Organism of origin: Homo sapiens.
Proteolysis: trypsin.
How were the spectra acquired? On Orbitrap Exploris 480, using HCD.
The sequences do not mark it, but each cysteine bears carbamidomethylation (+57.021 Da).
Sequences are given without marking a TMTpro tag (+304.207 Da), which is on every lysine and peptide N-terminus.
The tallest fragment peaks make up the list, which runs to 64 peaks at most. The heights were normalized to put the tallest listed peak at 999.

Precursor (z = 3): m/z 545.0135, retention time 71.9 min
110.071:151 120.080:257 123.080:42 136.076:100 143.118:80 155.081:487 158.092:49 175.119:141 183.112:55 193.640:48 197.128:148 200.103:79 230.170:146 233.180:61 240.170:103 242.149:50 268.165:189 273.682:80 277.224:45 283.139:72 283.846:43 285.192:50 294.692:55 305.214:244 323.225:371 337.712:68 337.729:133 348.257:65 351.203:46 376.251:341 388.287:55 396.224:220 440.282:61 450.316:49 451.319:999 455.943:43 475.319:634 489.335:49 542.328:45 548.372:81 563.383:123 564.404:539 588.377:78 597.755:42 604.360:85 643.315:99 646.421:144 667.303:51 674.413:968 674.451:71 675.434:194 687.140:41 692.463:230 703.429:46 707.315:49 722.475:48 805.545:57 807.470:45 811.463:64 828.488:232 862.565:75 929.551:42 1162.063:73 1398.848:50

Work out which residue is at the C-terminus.
It is lysine (K).

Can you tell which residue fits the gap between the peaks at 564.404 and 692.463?
With a residue mass of 128.059, glutamine (Q) matches the gap of 128.059.

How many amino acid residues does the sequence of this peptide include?
Residue count: 10.

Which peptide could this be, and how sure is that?
AVAQPGLQLK
ID confidence: almost certain, 99%

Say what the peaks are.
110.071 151 n/a
120.080 257 n/a
123.080 42 n/a
136.076 100 n/a
143.118 80 n/a
155.081 487 int. PG
158.092 49 n/a
175.119 141 n/a
183.112 55 n/a
193.640 48 n/a
197.128 148 n/a
200.103 79 int. AQ
230.170 146 n/a
233.180 61 n/a
240.170 103 n/a
242.149 50 int. LQ
268.165 189 int. PGL
273.682 80 n/a
277.224 45 n/a
283.139 72 int. QPG
283.846 43 n/a
285.192 50 n/a
294.692 55 n/a
305.214 244 tag ion
323.225 371 n/a
337.712 68 n/a
337.729 133 n/a
348.257 65 a1
351.203 46 n/a
376.251 341 b1
388.287 55 n/a
396.224 220 int. VAQP
440.282 61 n/a
450.316 49 n/a
451.319 999 y1
455.943 43 n/a
475.319 634 b2
489.335 49 n/a
542.328 45 n/a
548.372 81 n/a
563.383 123 n/a
564.404 539 y2
588.377 78 n/a
597.755 42 n/a
604.360 85 n/a
643.315 99 n/a
646.421 144 a4
667.303 51 n/a
674.413 968 b4
674.451 71 y3-H2O
675.434 194 y3-NH3
687.140 41 n/a
692.463 230 y3
703.429 46 n/a
707.315 49 n/a
722.475 48 n/a
805.545 57 y4
807.470 45 n/a
811.463 64 b6-NH3
828.488 232 b6
862.565 75 y5
929.551 42 n/a
1162.063 73 n/a
1398.848 50 n/a